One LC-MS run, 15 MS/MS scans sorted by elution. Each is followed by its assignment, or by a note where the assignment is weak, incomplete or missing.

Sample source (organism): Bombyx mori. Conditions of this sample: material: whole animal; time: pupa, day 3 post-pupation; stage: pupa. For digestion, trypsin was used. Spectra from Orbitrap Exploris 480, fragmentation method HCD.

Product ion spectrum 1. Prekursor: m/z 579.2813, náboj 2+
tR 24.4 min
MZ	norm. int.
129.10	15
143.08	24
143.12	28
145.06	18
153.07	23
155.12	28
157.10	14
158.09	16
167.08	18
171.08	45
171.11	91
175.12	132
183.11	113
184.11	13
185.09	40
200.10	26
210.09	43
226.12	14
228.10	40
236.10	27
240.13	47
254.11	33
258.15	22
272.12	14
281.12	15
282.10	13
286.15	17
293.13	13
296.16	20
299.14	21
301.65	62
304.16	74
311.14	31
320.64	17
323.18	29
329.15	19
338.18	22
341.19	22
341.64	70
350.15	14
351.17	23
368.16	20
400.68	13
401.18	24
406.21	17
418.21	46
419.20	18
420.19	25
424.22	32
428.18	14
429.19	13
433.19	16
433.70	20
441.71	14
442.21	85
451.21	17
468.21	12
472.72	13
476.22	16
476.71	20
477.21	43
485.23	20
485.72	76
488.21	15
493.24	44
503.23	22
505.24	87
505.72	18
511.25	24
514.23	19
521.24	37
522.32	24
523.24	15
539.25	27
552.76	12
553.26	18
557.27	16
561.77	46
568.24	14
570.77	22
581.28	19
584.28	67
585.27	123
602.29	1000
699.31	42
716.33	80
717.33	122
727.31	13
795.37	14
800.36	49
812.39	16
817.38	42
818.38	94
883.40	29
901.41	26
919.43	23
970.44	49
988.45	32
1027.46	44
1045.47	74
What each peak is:
- 175.12: y1
- 304.16: y2
- 418.21: y3
- 505.24: y4
- 602.29: y5
- 301.65: y5²⁺
- 716.33: y6
- 817.38: y7
- 171.11: b2
- 258.15: b3
- 341.19: b4
- 158.09: y1-NH3
- 286.15: y2-H2O
- 401.18: y3-NH3
- 488.21: y4-NH3
- 584.28: y5-H2O
- 585.27: y5-NH3
- 699.31: y6-NH3
- 400.68: y7-NH3²⁺
- 883.40: y8-NH3
- 441.71: y8-H2O²⁺
- 485.23: y9-H2O²⁺
- 514.23: y10-NH3²⁺
- 240.13: b3-H2O
- 323.18: b4-H2O
- 424.22: b5-H2O
- 539.25: b6-NH3
- 143.12: a2
- 570.77: parent-NH3²⁺
- 143.08: int(ST[-18.0106]-CO)
- 145.06: int(GS)
- 153.07: int(ST[-18.0106]-H2O)
- 157.10: int(T[-18.0106]T-CO)
- 167.08: int(T[-18.0106]T-H2O)
- 171.08: int(ST[-18.0106])
- 185.09: int(T[-18.0106]T)
- 210.09: int(GST[-18.0106]-H2O)
- 228.10: int(GST[-18.0106])
- 254.11: int(ST[-18.0106]T-H2O)
- 272.12: int(ST[-18.0106]T)
- 281.12: int(T[-18.0106]TN-H2O)
- 299.14: int(T[-18.0106]TN)
- 329.15: int(GST[-18.0106]T)
- 428.18: int(PSNE)
Rank 1: LGST[-18.0106]TNPSNER (85%)

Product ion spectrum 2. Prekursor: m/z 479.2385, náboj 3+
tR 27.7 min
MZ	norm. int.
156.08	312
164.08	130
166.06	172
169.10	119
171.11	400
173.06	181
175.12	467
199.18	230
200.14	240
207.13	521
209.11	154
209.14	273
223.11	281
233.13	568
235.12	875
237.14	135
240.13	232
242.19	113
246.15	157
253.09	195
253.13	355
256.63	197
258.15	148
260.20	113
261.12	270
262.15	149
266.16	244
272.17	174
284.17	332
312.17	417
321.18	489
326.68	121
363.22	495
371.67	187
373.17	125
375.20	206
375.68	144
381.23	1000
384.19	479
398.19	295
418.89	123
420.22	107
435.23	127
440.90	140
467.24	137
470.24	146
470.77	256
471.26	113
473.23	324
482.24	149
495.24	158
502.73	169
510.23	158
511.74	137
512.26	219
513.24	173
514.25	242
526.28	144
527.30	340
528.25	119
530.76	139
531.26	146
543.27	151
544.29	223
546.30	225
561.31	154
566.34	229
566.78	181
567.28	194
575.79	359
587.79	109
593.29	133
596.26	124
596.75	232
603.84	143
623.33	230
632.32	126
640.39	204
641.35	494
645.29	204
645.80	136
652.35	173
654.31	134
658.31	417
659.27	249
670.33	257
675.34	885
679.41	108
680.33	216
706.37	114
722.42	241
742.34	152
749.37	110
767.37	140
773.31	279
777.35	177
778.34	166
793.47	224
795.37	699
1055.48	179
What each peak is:
- 284.17: y2
- 381.23: y3
- 544.29: y4
- 641.35: y5
- 321.18: y5²⁺
- 511.74: y8²⁺
- 575.79: y9²⁺
- 632.32: y10²⁺
- 440.90: y11³⁺
- 173.06: b2
- 543.27: b5
- 658.31: b6
- 795.37: b7
- 398.19: b7²⁺
- 1055.48: b9
- 528.25: b9²⁺
- 645.29: b11²⁺
- 266.16: y2-H2O
- 363.22: y3-H2O
- 502.73: y8-H2O²⁺
- 566.78: y9-H2O²⁺
- 567.28: y9-NH3²⁺
- 623.33: y10-H2O²⁺
- 777.35: b7-H2O
- 778.34: b7-NH3
- 258.15: a3
- 767.37: a7
- 473.23: parent-H2O³⁺
- 373.17: int(KED)
- 495.24: int(HPYP)
Rank 1: N[+0.9840]GLKEDHPYPHK (98%)

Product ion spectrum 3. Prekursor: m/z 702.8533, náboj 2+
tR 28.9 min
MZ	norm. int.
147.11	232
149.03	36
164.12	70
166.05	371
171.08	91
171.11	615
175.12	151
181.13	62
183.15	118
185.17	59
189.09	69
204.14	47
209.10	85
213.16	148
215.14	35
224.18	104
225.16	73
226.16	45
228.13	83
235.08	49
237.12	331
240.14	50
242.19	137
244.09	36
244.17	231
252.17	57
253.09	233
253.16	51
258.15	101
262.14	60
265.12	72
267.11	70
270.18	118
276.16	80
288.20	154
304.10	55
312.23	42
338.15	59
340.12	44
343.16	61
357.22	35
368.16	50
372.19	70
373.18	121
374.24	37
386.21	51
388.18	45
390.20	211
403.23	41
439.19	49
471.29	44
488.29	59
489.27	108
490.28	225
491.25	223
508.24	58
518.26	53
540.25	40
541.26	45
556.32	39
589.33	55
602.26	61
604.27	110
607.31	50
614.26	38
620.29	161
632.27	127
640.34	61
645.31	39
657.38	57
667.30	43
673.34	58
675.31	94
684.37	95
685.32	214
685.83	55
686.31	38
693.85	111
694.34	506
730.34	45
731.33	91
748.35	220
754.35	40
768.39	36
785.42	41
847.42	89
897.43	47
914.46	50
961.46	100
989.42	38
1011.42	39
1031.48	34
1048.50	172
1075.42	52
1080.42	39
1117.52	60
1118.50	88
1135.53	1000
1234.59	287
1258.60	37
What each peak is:
- 147.11: y1
- 276.16: y2
- 390.20: y3
- 491.25: y4
- 620.29: y5
- 748.35: y6
- 847.42: y7
- 961.46: y8
- 1048.50: y9
- 1135.53: y10
- 1234.59: y11
- 171.11: b1
- 270.18: b2
- 357.22: b3
- 785.42: b7
- 914.46: b8
- 1258.60: b11
- 258.15: y2-H2O
- 372.19: y3-H2O
- 730.34: y6-H2O
- 731.33: y6-NH3
- 1117.52: y10-H2O
- 1118.50: y10-NH3
- 252.17: b2-H2O
- 253.16: b2-NH3
- 541.26: b5-NH3
- 768.39: b7-NH3
- 897.43: b8-NH3
- 242.19: a2
- 693.85: parent-H2O²⁺
- 694.34: parent-NH3²⁺
- 228.13: int(VQ)
- 244.09: int(NE)
- 388.18: int(VSSN)
Rank 1: [+42.0106]-KVSSNVQETNEK (90%)

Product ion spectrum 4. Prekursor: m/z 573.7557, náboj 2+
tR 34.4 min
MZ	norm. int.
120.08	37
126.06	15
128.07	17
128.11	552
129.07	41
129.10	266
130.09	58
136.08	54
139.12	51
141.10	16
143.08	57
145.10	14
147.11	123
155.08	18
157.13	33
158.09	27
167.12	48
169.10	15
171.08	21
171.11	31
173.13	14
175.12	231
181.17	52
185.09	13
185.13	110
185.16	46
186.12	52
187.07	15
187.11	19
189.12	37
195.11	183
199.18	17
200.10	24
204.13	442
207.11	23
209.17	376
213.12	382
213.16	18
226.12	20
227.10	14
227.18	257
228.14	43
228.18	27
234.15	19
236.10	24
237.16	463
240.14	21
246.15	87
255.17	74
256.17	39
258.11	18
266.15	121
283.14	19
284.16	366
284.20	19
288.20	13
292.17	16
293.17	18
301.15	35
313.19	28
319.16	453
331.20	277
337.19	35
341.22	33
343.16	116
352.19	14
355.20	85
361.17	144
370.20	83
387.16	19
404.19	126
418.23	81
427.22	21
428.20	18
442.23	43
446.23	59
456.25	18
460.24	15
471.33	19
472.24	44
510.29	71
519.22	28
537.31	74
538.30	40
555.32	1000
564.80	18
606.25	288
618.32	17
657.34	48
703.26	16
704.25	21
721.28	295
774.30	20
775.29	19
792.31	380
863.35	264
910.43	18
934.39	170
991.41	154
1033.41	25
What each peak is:
- 175.12: y1
- 404.19: y3
- 519.22: y4
- 606.25: y5
- 721.28: y6
- 792.31: y7
- 863.35: y8
- 934.39: y9
- 991.41: y10
- 213.12: b2
- 284.16: b3
- 355.20: b4
- 158.09: y1-NH3
- 387.16: y3-NH3
- 703.26: y6-H2O
- 704.25: y6-NH3
- 774.30: y7-H2O
- 775.29: y7-NH3
- 195.11: b2-H2O
- 266.15: b3-H2O
- 337.19: b4-H2O
- 128.11: a1
- 185.13: a2
- 256.17: a3
- 200.10: int(GAA)
- 258.11: int(AAD)
Rank 1: [+42.0106]-LGAAADSDNDR (80%)

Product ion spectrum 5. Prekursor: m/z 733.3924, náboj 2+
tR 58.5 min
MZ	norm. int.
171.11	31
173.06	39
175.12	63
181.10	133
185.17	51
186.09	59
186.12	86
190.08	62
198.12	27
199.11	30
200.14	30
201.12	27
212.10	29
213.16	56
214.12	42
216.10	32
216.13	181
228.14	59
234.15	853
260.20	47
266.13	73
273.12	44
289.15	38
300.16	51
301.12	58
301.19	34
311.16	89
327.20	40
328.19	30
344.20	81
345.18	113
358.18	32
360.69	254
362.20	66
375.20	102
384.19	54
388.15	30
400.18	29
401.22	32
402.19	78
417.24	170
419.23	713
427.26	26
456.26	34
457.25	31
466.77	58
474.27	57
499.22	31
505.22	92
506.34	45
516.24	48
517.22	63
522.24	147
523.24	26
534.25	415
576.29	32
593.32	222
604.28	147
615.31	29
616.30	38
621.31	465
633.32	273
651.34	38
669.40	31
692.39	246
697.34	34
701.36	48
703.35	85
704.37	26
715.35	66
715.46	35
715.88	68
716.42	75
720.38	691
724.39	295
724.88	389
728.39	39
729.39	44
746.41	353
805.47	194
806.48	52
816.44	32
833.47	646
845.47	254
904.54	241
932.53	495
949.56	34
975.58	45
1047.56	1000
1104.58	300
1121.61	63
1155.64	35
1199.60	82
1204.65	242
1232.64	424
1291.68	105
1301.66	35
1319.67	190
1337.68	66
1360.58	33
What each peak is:
- 234.15: y2
- 362.20: y3
- 419.23: y4
- 534.25: y5
- 633.32: y6
- 746.41: y7
- 845.47: y8
- 1155.64: y11
- 522.24: b5
- 621.31: b6
- 720.38: b7
- 360.69: b7²⁺
- 833.47: b8
- 417.24: b8²⁺
- 932.53: b9
- 466.77: b9²⁺
- 1047.56: b10
- 1104.58: b11
- 1232.64: b12
- 1319.67: b13
- 216.13: y2-H2O
- 344.20: y3-H2O
- 345.18: y3-NH3
- 401.22: y4-H2O
- 516.24: y5-H2O
- 517.22: y5-NH3
- 615.31: y6-H2O
- 616.30: y6-NH3
- 728.39: y7-H2O
- 1291.68: y13-H2O
- 505.22: b5-NH3
- 604.28: b6-NH3
- 703.35: b7-NH3
- 816.44: b8-NH3
- 1301.66: b13-H2O
- 651.34: b13-H2O²⁺
- 593.32: a6
- 692.39: a7
- 805.47: a8
- 904.54: a9
- 1204.65: a12
- 724.39: parent-H2O²⁺
- 724.88: parent-NH3²⁺
- 173.06: int(DG)
- 185.17: int(VL-CO)
- 186.09: int(GQ)
- 186.12: int(NV-CO)
- 212.10: int(PN)
- 213.16: int(VL)
- 214.12: int(NV)
- 216.10: int(QS)
- 273.12: int(GQS)
- 301.12: int(DGQ)
- 388.15: int(DGQS)
- 400.18: int(VDGQ)
- 427.26: int(VLVD)
Rank 1: RN[-17.0265]GPNVVLVDGQSK (65%); or RNGPN[-17.0265]VVLVDGQSK (5%)

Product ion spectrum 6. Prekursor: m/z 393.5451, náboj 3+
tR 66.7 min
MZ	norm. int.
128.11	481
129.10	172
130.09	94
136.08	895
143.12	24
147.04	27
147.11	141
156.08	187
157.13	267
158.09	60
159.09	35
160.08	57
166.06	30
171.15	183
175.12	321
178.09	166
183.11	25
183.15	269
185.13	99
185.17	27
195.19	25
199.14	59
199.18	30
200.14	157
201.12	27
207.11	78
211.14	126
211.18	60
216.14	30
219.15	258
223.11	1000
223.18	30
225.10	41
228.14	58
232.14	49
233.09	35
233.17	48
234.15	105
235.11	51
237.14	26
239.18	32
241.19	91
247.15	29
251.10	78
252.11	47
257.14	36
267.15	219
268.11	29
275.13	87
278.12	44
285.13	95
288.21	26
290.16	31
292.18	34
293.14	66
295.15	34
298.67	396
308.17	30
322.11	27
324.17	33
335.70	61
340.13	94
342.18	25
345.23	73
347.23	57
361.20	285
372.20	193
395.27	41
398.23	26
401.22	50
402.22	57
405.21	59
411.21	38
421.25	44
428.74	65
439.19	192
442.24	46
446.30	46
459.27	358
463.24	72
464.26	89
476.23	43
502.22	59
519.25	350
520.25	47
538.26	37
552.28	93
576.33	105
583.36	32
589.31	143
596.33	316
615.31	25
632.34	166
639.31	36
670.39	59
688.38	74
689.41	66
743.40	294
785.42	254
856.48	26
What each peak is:
- 175.12: y1
- 232.14: y2
- 345.23: y3
- 459.27: y4
- 596.33: y5
- 298.67: y5²⁺
- 743.40: y6
- 372.20: y6²⁺
- 856.48: y7
- 428.74: y7²⁺
- 464.26: y8²⁺
- 251.10: b2
- 158.09: y1-NH3
- 442.24: y4-NH3
- 290.16: y5-NH3²⁺
- 233.09: b2-H2O
- 223.11: a2
- 589.31: parent²⁺
- 136.08: imm Y
Rank 1: SYALFHNLGR as its M+1 isotope (99%)

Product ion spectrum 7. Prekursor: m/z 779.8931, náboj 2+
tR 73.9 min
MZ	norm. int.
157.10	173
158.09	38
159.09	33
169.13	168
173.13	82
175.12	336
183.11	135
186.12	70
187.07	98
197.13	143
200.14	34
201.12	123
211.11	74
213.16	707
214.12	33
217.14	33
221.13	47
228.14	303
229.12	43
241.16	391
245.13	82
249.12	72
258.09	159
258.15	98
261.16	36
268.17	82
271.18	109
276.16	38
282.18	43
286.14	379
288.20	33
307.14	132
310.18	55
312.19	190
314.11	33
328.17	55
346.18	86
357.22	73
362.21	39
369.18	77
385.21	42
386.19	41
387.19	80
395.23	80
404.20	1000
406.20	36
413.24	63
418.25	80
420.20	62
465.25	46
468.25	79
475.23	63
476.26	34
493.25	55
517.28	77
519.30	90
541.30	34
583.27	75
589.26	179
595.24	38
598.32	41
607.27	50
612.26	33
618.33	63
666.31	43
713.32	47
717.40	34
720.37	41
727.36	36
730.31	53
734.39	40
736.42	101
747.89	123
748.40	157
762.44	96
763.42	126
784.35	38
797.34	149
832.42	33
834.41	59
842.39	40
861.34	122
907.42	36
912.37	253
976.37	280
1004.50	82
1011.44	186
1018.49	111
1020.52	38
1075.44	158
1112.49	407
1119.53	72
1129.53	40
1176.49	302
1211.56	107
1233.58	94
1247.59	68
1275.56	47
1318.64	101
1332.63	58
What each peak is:
- 307.14: y2
- 404.20: y3
- 517.28: y4
- 618.33: y5
- 717.40: y6
- 832.42: y7
- 1018.49: y9
- 1247.59: y11
- 1318.64: y12
- 241.16: b2
- 312.19: b3
- 413.24: b4
- 541.30: b5
- 598.32: b6
- 727.36: b7
- 842.39: b8
- 386.19: y3-H2O
- 1129.53: y10-NH3
- 395.23: b4-H2O
- 213.16: a2
Rank 1: [+26.0157]-TLATQGEDVTIPC[+57.0215]K (90%)

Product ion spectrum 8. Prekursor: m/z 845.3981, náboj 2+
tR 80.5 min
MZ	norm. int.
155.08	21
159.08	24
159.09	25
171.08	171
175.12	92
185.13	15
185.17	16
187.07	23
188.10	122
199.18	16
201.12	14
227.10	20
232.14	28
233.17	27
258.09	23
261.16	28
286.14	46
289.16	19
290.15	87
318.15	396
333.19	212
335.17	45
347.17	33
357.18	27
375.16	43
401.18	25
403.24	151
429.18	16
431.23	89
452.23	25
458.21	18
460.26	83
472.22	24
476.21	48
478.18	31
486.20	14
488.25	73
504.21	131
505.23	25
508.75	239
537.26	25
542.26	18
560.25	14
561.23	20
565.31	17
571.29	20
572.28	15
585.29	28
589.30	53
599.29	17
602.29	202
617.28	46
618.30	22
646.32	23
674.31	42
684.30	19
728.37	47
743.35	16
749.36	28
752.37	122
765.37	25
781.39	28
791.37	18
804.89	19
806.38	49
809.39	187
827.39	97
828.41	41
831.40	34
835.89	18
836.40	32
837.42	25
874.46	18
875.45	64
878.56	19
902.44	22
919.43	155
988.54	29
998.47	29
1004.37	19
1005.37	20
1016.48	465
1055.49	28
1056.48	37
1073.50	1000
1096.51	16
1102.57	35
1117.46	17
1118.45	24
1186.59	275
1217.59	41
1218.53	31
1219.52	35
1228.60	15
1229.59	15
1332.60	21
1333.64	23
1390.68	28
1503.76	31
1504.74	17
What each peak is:
- 175.12: y1
- 232.14: y2
- 333.19: y3
- 602.29: y6
- 749.36: y7
- 806.38: y8
- 919.43: y9
- 1016.48: y10
- 508.75: y10²⁺
- 1073.50: y11
- 537.26: y11²⁺
- 1186.59: y12
- 1390.68: y14
- 752.37: y15²⁺
- 187.07: b2
- 504.21: b5
- 998.47: y10-H2O
- 1055.49: y11-H2O
- 1056.48: y11-NH3
- 486.20: b5-H2O
- 159.08: a2
- 476.21: a5
- 836.40: parent-H2O²⁺
- 155.08: int(GP)
- 171.08: int(P[+15.9949]G)
- 233.17: int(FI-CO)
- 261.16: int(FI)
- 318.15: int(P[+15.9949]GF)
- 431.23: int(P[+15.9949]GFI)
- 472.22: int(P[+15.9949]GFPG)
- 488.25: int(P[+15.9949]GFIG)
Rank 1: GEP[+15.9949]GFIGPP[+15.9949]GFPGDTGR (75%)

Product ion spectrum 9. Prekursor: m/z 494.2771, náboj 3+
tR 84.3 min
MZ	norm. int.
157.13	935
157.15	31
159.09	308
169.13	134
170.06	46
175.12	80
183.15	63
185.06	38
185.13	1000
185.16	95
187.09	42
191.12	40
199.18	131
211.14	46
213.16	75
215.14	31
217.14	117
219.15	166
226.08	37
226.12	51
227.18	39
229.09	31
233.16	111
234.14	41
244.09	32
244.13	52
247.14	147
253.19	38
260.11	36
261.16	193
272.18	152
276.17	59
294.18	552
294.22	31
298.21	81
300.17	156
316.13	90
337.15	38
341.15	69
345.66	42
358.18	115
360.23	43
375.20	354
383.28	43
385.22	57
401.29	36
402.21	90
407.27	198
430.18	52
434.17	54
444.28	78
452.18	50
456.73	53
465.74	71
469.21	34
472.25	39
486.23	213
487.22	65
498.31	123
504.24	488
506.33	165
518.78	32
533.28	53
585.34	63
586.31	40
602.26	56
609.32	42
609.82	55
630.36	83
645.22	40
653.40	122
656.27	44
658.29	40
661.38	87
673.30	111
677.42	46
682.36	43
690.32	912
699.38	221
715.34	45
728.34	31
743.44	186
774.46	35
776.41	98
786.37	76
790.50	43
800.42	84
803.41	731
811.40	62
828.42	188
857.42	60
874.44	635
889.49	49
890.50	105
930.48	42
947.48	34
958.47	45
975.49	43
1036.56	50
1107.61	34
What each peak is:
- 294.18: y2
- 407.27: y3
- 506.33: y4
- 653.40: y5
- 227.18: b2
- 383.28: b3
- 498.31: b4
- 585.34: b5
- 699.38: b6
- 828.42: b7
- 975.49: b8
- 276.17: y2-H2O
- 682.36: b6-NH3
- 811.40: b7-NH3
- 958.47: b8-NH3
- 199.18: a2
- 800.42: a7
Rank 1: IIRN[+0.9840]SNEFVIFK (98%)

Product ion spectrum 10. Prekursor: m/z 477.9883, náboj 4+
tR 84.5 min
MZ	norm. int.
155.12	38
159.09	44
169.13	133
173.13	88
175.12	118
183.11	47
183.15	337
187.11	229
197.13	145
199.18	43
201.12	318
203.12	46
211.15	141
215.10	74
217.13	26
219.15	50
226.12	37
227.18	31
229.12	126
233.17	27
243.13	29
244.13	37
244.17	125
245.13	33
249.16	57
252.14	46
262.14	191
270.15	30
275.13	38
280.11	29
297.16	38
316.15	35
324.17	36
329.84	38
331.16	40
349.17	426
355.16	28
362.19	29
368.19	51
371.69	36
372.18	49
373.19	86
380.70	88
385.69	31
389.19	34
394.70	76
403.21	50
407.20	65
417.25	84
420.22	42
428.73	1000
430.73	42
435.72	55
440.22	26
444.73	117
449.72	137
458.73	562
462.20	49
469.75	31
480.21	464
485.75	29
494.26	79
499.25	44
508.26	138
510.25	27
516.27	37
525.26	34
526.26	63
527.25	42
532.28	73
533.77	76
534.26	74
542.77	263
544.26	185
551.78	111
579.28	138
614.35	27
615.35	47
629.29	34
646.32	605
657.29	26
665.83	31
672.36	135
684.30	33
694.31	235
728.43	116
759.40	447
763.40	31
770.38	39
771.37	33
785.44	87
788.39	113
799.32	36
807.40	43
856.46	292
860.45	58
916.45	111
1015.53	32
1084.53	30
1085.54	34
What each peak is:
- 262.14: y2
- 349.17: y3
- 480.21: y4
- 579.28: y5
- 694.31: y6
- 807.40: y7
- 270.15: b2
- 407.20: b3
- 544.26: b4
- 788.39: b6
- 394.70: b6²⁺
- 916.45: b7
- 458.73: b7²⁺
- 508.26: b8²⁺
- 551.78: b9²⁺
- 368.19: b9³⁺
- 665.83: b11²⁺
- 244.13: y2-H2O
- 331.16: y3-H2O
- 462.20: y4-H2O
- 252.14: b2-H2O
- 389.19: b3-H2O
- 526.26: b4-H2O
- 770.38: b6-H2O
- 385.69: b6-H2O²⁺
- 449.72: b7-H2O²⁺
- 1084.53: b9-H2O
- 542.77: b9-H2O²⁺
- 516.27: a4
- 316.15: int(SID)
- 373.19: int(PFQ)
- 510.25: int(HPFQ)
- 1085.54: b9-H2O M+1
Rank 1: [+42.0106]-LNHHPFQVSIDVMSDK (80%)

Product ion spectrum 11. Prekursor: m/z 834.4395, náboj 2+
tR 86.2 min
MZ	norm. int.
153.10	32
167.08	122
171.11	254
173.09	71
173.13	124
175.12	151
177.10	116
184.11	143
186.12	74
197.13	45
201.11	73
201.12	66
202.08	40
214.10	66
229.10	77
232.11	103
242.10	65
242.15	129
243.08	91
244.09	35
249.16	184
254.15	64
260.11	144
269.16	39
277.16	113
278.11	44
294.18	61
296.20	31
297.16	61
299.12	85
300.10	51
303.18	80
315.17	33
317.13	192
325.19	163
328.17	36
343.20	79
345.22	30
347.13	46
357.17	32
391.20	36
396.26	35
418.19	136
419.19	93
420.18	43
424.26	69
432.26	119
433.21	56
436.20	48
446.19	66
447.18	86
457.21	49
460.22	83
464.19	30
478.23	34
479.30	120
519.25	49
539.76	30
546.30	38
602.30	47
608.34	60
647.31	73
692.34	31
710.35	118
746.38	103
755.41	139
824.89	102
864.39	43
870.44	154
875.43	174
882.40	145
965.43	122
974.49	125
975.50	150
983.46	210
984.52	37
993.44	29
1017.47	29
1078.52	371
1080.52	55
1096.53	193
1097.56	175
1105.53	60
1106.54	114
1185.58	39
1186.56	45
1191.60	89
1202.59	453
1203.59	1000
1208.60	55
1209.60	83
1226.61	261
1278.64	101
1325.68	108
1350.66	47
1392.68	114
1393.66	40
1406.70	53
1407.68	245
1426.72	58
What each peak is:
- 294.18: y2
- 479.30: y3
- 608.34: y4
- 755.41: y5
- 870.44: y6
- 1097.56: y8
- 1226.61: y9
- 1325.68: y10
- 1426.72: y11
- 171.11: b2
- 242.15: b3
- 343.20: b4
- 277.16: y2-NH3
- 1208.60: y9-H2O
- 153.10: b2-H2O
- 325.19: b4-H2O
- 424.26: b5-H2O
- 357.17: int(ENL)
Rank 1: GLATVENLDFEK[+57.0215]FK (75%)

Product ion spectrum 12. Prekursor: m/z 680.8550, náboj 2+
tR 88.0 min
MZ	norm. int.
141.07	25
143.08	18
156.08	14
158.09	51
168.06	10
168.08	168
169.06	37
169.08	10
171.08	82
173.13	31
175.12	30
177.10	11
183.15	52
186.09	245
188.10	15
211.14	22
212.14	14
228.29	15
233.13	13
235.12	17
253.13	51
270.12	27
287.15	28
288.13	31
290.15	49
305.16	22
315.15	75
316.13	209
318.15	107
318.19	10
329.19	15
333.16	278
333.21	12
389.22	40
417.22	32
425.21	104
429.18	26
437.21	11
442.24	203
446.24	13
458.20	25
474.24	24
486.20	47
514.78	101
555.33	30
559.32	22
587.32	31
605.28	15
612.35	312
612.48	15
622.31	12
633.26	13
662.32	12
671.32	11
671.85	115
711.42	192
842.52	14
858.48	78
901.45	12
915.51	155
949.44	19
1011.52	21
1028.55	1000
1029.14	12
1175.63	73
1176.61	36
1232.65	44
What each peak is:
- 175.12: y1
- 329.19: y3
- 442.24: y4
- 555.33: y5
- 612.35: y6
- 711.42: y7
- 858.48: y8
- 915.51: y9
- 1028.55: y10
- 514.78: y10²⁺
- 1175.63: y11
- 1232.65: y12
- 186.09: b2
- 333.16: b3
- 425.21: y4-NH3
- 1011.52: y10-NH3
- 168.08: b2-H2O
- 169.06: b2-NH3
- 315.15: b3-H2O
- 316.13: b3-NH3
- 429.18: b4-NH3
- 486.20: b5-NH3
- 633.26: b6-NH3
- 158.09: a2
- 305.16: a3
- 671.85: parent-H2O²⁺
- 143.08: int(P[+15.9949]G-CO)
- 171.08: int(P[+15.9949]G)
- 318.15: int(GFP[+15.9949])
- 417.22: int(P[+15.9949]GFV)
- 474.24: int(P[+15.9949]GFVG)
- 587.32: int(P[+15.9949]GFVGL)
Rank 1: QGFP[+15.9949]GFVGLP[+15.9949]GPR (90%)

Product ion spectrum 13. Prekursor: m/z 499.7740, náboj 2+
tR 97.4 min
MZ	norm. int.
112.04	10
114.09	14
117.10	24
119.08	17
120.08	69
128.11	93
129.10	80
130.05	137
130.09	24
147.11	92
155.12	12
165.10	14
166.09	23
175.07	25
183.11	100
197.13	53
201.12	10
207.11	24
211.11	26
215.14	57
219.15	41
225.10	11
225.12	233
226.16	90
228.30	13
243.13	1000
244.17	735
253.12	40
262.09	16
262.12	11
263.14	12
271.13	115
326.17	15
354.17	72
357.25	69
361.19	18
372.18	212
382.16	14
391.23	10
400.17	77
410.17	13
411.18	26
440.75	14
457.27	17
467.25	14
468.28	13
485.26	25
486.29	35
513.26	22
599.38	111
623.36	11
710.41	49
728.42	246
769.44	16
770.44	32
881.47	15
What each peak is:
- 147.11: y1
- 244.17: y2
- 357.25: y3
- 486.29: y4
- 599.38: y5
- 728.42: y6
- 271.13: b2
- 400.17: b3
- 513.26: b4
- 129.10: y1-H2O
- 130.09: y1-NH3
- 226.16: y2-H2O
- 468.28: y4-H2O
- 710.41: y6-H2O
- 253.12: b2-H2O
- 382.16: b3-H2O
- 130.05: a1
- 243.13: a2
- 372.18: a3
- 485.26: a4
Rank 1: [+42.0106]-DIELEIPK (80%)

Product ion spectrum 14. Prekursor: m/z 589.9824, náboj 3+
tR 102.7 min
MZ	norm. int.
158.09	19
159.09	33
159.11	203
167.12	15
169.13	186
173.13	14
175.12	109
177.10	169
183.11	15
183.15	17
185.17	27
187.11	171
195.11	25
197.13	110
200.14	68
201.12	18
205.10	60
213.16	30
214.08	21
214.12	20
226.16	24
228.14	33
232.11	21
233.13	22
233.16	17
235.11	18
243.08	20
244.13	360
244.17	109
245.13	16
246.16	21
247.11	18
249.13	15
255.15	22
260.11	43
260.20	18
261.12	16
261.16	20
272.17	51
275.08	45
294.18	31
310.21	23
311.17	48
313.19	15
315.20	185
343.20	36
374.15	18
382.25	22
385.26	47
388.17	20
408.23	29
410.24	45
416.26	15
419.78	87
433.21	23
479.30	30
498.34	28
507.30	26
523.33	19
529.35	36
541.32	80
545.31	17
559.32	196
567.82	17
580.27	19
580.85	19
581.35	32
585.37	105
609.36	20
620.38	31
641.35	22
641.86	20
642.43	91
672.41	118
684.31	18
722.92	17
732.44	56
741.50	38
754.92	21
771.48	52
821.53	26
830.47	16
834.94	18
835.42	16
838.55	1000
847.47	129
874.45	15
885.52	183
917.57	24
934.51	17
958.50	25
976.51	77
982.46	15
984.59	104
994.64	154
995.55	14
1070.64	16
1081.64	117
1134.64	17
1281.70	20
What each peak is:
- 244.17: y2
- 545.31: y4
- 934.51: y7
- 1134.64: y9
- 567.82: y9²⁺
- 1281.70: y10
- 641.35: y10²⁺
- 754.92: y12²⁺
- 834.94: y13²⁺
- 260.11: b2
- 374.15: b3
- 226.16: y2-H2O
- 232.11: a2
Rank 1: VC[+57.0215]NIFTVFKNM[+57.0215]LPK (30%); or VC[+57.0215]NIFTVFK[+57.0215]NMLPK (5%)

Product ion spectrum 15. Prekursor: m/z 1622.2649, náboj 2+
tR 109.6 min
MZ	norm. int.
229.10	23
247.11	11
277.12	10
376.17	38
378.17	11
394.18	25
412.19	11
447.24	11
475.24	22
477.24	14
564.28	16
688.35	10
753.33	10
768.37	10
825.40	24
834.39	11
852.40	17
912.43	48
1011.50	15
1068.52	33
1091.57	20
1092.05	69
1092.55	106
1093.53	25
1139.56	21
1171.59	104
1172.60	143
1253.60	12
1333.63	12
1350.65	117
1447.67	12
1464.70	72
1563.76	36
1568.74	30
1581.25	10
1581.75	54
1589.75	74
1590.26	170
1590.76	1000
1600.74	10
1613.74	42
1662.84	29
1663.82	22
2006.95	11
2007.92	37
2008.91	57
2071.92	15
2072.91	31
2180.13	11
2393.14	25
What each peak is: -
Rank 1: not identified